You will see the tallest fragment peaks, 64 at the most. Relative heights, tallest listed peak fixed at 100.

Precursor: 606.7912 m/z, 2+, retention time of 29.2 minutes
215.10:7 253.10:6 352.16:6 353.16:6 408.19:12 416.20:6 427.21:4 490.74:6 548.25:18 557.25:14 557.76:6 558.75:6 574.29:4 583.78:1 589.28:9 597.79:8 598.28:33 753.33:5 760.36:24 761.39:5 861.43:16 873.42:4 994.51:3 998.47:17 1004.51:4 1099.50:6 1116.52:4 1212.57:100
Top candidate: VDHTWNGVER
Reliability: very strong
Modified residues: none; Elemental formula: C52H77N17O17; Theoretical neutral mass: 1211.5683 Da; Error: -0.4 ppm; Specificity: one end was not made by the enzyme
Fragment annotation: 215.10: b2+; 352.16: b3+; 490.74: y8-H2O++; 548.25: y9-H2O++; 557.25: y9++; 574.29: y5+; 597.79: precursor-H2O++; 598.28: precursor-NH3++; 753.33: b6+; 760.36: y6+; 861.43: y7+; 998.47: y8+; 1212.57: precursor+

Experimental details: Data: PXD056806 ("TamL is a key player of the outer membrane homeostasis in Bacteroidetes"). The sample is from Flavobacterium johnsoniae. The protease here was trypsin. Spectra were acquired on timsTOF Pro.